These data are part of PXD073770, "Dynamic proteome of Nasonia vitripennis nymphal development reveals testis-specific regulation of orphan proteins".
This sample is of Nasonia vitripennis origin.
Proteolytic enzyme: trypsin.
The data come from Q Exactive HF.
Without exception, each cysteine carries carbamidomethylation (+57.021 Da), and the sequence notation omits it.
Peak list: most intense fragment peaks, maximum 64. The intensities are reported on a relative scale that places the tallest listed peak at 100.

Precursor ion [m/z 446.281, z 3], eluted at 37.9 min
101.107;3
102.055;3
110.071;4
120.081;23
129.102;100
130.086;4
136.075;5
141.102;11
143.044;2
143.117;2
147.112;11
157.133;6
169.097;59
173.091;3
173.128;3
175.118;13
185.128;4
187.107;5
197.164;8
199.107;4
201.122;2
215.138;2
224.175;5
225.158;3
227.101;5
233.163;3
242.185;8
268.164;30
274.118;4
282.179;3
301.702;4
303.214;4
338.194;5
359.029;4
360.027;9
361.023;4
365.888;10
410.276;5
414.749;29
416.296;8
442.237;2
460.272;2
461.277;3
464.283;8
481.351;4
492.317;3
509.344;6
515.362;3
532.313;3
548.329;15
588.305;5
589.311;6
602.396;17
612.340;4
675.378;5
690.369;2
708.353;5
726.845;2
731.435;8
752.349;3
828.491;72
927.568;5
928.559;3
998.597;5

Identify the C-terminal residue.
Arginine, symbol R.

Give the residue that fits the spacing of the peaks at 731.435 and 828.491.
That is a gap of 97.056, so it matches proline (P) (residue mass 97.053).

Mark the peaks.
101.107 → a1
102.055 → immonium E
175.118 → y1
224.175 → b2-18
225.158 → b2-17
242.185 → b2
268.164 → int(PAV)
282.179 → int(LPA)
301.702 → y5^2
303.214 → y2
365.888 → y10^3
410.276 → b4
414.749 → y7^2
416.296 → y3
461.277 → b9^2
464.283 → y8^2
481.351 → a5
492.317 → b5-17
509.344 → b5
515.362 → y4
548.329 → y10^2
602.396 → y5
731.435 → y6
828.491 → y7
927.568 → y8
998.597 → y9

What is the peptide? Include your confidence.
{"KLPAVPESVLKR": "99%"}